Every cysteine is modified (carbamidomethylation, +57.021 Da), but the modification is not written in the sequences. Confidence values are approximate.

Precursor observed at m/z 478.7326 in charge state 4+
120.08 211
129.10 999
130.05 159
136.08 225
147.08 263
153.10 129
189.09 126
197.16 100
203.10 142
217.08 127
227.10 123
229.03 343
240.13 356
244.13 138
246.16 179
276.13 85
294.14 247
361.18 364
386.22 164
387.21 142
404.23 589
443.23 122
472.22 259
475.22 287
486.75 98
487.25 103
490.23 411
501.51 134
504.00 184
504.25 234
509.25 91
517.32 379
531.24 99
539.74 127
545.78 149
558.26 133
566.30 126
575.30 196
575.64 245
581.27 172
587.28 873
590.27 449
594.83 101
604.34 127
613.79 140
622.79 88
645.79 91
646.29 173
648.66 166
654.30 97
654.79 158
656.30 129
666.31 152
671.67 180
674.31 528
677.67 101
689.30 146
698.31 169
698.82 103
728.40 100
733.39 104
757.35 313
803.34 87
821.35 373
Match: KQFLSETEKM[+15.9949]SPEDRA - 0.99
Mods: oxidation on M10
Calculated monoisotopic mass: 1910.9044 Da
Error: -1.6 ppm
Explained intensity: 60%
Backbone bonds with an ion: 12 of 15
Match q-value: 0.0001
Source protein: Ubiquitin carboxyl-terminal hydrolase isozyme L1 (UCHL1, P09936)
Taxon: Homo sapiens
Measured neutral mass: 1910.901 Da
Order not fixed by the main ion series: K1-F3, R15-A16
Annotation: 120.08 b2-H2O^2+ | 189.09 internal SE-CO | 217.08 internal SE | 227.10 internal PE | 240.13 b2-NH3 | 246.16 y2 | 276.13 internal QF | 294.14 y5^2+ | 361.18 y3 | 386.22 b3-H2O | 387.21 b3-NH3 | 404.23 b3 | 443.23 y8-CH4SO^2+ | 472.22 y4-H2O | 475.22 y8^2+ | 490.23 y4 | 517.32 b4 | 539.74 y9^2+ | 581.27 y10-H2O^2+ | 587.28 y5 | 590.27 y10^2+ | 604.34 b5 | 622.79 y11-CH4SO^2+ | 645.79 y11-H2O^2+ | 646.29 y11-NH3^2+ | 654.79 y11^2+ | 656.30 y6-H2O | 674.31 y6 | 689.30 y12-H2O^2+ | 698.31 y12^2+ | 733.39 b6 | 757.35 y7-CH4SO | 803.34 y7-H2O | 821.35 y7

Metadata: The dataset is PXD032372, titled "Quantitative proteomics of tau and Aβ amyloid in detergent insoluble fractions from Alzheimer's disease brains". Sample source (organism): Homo sapiens. Recorded for this sample: material: frontal cortex; clinical group: Alzheimer's disease. Cleaved with Lys-N. Run on Orbitrap Eclipse, fragmented with HCD.